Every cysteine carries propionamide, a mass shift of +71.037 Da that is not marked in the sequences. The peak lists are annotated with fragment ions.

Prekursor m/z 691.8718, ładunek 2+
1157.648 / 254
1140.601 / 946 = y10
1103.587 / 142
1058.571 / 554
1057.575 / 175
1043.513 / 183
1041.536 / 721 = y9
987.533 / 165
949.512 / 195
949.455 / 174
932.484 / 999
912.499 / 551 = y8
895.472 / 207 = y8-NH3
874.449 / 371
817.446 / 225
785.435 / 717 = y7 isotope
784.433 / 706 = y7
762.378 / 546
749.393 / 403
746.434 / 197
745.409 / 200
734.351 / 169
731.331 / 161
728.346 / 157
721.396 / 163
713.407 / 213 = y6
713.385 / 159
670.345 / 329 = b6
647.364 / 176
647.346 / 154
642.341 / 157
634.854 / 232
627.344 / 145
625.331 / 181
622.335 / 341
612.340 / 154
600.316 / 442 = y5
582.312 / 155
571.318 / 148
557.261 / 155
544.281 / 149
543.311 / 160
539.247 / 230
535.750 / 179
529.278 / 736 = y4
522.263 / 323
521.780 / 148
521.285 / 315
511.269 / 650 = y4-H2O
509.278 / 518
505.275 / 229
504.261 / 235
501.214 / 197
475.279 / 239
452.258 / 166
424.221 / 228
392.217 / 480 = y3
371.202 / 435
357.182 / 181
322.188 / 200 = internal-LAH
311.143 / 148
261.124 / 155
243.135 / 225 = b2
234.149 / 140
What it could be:
- IEVEQALAHPYL [almost certain]
Modifications: none; Precursor mass error: +3.5 ppm; Cleavages seen: 8 of 11; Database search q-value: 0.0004; Protein's organism: Homo sapiens; Termini: one end was not made by the enzyme

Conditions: Taxon: Homo sapiens. Sample conditions: material: cerebral cortex; clinical group: Alzheimer disease; extract: sarkosyl-insoluble fraction. Proteolysis: trypsin. Mass spectrometer: timsTOF Pro.